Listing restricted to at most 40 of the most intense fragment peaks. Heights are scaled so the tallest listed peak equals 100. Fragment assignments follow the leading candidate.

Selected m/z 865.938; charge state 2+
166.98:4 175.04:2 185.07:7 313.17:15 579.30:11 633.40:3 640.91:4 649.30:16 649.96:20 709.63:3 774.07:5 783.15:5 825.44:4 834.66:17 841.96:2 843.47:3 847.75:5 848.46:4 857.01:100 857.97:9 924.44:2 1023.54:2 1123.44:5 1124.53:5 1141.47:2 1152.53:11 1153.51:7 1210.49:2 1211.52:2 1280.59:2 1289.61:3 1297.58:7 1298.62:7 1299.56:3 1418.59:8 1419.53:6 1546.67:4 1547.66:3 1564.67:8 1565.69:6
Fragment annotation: y1 +R(+10.01) = 185.07, y2 +Q = 313.17, y4 +HE = 579.30, y10 = 1123.44, y11 +S = 1210.49, y15 = 1564.67, b10 = 924.44, b11 +V = 1023.54, b12 +E = 1152.53, b13 +H = 1289.61, b14 +E = 1418.59, y1-H2O = 166.98, a9 = 825.44, a12 = 1124.53, p-H2O^2 = 857.01, b12+i = 1153.51, b14+i = 1419.53, y15+i = 1565.69
ID: R(+10.01)PASVSSSAAVEHEQR(+10.01)
Conf.: 95%
Modifications: a heavy SILAC label on R1 and a heavy SILAC label on R16
Monoisotopic mass: 1729.8610 Da
Bond coverage: 9 of 15
Protein: Interferon regulatory factor 2-binding protein 2 (IRF2BP2, Q7Z5L9)
Residues whose order the peaks leave open: P2-V5, S7-A10

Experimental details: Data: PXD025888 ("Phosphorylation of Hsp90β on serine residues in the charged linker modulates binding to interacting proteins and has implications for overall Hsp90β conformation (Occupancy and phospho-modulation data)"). The sample material stems from Homo sapiens. MS instrument: Orbitrap Fusion. Expect fragment mass errors of up to 0.5 m/z.